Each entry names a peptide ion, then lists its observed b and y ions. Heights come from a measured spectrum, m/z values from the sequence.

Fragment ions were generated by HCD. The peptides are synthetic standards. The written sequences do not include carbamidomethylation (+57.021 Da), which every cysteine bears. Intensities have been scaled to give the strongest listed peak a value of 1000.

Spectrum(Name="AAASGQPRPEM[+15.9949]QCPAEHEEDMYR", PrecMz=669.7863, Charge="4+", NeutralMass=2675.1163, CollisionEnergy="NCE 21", peakList=[(143.08, 300, "b2"), (214.12, 110, "b3"), (301.15, 70, "b4"), (358.17, 20, "b5"), (469.22, 30, "y3"), (486.23, 80, "b6"), (638.77, 30, "y10^2"), (655.28, 10, "b18^3"), (730.97, 660, "y17^3"), (773.66, 80, "y18^3"), (792.66, 360, "y19^3"), (821.68, 600, "y20^3"), (836.44, 20, "b9"), (845.35, 1000, "y21^3"), (869.03, 70, "y22^3")])

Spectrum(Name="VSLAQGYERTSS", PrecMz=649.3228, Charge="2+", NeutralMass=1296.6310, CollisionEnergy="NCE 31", peakList=[(106.05, 10, "y1"), (187.11, 130, "b2"), (193.08, 20, "y2"), (300.19, 110, "b3"), (371.23, 80, "b4"), (450.23, 90, "y4"), (464.21, 30, "y8^2"), (499.29, 20, "b5"), (499.73, 20, "y9^2"), (579.27, 110, "y5"), (742.34, 160, "y6"), (799.36, 1000, "y7"), (927.42, 690, "y8"), (998.45, 760, "y9"), (1004.52, 30, "b9"), (1111.54, 210, "y10"), (1198.57, 180, "y11")])

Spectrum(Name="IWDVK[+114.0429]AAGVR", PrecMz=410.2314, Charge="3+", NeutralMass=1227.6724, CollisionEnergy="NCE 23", peakList=[(175.12, 90, "y1"), (237.15, 40, "y5^2"), (274.19, 30, "y2"), (300.17, 370, "b2"), (331.21, 570, "y3"), (358.21, 430, "y6^2"), (378.71, 170, "b5^2"), (402.25, 720, "y4"), (407.75, 210, "y7^2"), (414.22, 40, "b6^2"), (415.20, 270, "b3"), (449.74, 30, "b7^2"), (465.26, 580, "y8^2"), (473.28, 1000, "y5"), (514.27, 200, "b4"), (558.30, 920, "y9^2"), (715.42, 150, "y6"), (756.40, 70, "b5"), (814.49, 50, "y7")])

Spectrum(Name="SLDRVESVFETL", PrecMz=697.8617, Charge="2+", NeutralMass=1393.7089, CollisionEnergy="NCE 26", peakList=[(132.10, 150, "y1"), (201.12, 40, "b2"), (233.15, 1000, "y2"), (362.19, 90, "y3"), (443.74, 80, "b8^2"), (472.25, 40, "b4"), (509.26, 150, "y4"), (517.27, 150, "b9^2"), (571.32, 70, "b5"), (581.79, 370, "b10^2"), (632.31, 350, "b11^2"), (700.36, 270, "b6"), (787.39, 150, "b7"), (886.46, 990, "b8"), (1033.53, 740, "b9"), (1162.57, 950, "b10"), (1263.62, 100, "b11")])

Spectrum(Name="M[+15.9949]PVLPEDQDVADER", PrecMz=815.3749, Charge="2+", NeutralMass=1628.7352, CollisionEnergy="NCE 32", peakList=[(175.12, 40, "y1"), (245.10, 290, "b2"), (304.16, 340, "y2"), (344.16, 450, "b3"), (419.19, 20, "y3"), (457.25, 210, "b4"), (490.23, 30, "y4"), (587.25, 150, "y10^2"), (589.29, 120, "y5"), (643.80, 50, "y11^2"), (704.32, 30, "y6"), (741.86, 10, "y13^2"), (832.38, 100, "y7"), (947.41, 70, "y8"), (1076.45, 60, "y9"), (1173.50, 1000, "y10"), (1286.59, 210, "y11"), (1385.65, 50, "y12"), (1482.71, 20, "y13")])